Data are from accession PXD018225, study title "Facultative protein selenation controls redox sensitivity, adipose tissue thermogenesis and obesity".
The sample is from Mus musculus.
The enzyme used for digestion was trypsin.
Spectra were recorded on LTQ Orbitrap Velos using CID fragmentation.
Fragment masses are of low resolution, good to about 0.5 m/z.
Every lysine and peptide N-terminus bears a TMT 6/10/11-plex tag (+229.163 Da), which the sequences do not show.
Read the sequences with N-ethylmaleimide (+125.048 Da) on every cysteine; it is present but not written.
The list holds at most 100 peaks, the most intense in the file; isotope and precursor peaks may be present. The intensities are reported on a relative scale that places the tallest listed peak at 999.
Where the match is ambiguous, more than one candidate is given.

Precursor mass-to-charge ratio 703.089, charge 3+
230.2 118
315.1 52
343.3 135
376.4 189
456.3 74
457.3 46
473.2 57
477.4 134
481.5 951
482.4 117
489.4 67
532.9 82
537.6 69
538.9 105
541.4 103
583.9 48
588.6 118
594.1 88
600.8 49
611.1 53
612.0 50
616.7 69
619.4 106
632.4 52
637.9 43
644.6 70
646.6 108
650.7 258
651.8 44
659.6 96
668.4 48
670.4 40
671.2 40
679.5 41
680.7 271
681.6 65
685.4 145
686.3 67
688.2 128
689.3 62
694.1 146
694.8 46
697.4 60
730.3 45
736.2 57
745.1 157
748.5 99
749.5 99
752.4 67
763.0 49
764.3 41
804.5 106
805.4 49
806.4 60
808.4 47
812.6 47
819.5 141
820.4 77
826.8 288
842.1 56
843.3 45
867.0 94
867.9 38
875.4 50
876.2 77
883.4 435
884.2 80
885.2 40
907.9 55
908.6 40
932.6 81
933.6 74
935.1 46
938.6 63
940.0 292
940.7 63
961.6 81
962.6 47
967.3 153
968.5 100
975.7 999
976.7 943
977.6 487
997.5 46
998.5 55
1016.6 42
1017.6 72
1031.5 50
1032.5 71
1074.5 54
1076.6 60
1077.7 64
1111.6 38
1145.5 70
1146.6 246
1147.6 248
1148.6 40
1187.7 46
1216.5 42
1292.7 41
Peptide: LLYEALVDCKK
Assignment confidence: confident, 99%
Runners-up: none
Modified residues: only the fixed ones | Formula: C89[13C]12H166N17[15N]3O25S | Share of listed intensity explained: 33% | From protein: Eukaryotic translation initiation factor 3 subunit M (Eif3m, Q99JX4) | Protein's organism: Mus musculus | Order not fixed by the main ion series: none
Matched peaks: y3(2+) at 481.5; y10(2+) at 883.4; y9(2+) at 826.8; y7(2+) at 680.7; b8 at 1146.6; y1 at 376.4; y8(2+) at 745.1; b5 at 819.5; b1 at 343.3; b9(2+) at 688.2; y5(2+) at 588.6; b3 at 619.4; y4(2+) at 538.9; b4 at 748.5; b10(2+) at 867.0; b6 at 932.6; y3 at 961.6; b5 iso1 at 820.4; b2 at 456.3; y4 at 1076.6; y3 iso1 at 962.6